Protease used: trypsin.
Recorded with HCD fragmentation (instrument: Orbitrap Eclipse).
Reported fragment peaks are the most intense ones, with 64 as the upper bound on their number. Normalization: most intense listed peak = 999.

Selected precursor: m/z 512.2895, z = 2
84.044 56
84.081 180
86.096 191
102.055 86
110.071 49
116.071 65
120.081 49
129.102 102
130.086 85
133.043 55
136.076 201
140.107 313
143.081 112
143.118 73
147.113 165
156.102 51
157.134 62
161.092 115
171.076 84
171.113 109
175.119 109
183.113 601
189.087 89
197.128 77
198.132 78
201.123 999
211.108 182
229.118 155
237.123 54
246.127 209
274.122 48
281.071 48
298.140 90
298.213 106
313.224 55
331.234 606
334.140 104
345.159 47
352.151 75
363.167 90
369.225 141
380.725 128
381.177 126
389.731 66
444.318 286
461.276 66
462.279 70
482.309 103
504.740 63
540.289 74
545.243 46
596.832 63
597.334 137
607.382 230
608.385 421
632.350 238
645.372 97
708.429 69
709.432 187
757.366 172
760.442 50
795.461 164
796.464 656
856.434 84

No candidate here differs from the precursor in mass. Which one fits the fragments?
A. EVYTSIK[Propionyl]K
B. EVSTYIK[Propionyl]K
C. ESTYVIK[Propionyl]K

Option B.

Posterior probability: 90%
Fragment annotation: imm(E-H2O) (84.044); imm(K-NH3) (84.081); imm(L/I) (86.096); a1+ (102.055); y1-H2O+ (129.102); y1-NH3+ (130.086); imm(Y) (136.076); y1+ (147.113); a2+ (201.123); b2-H2O+ (211.108); b2+ (229.118); b3-H2O+ (298.140); y2-H2O+ (313.224); y2+ (331.234); internal STY-H2O (334.140); internal STY (352.151); y3+ (444.318); internal YIK[Propionyl] (461.276); y4+ (607.382); y5+ (708.429); y6+ (795.461)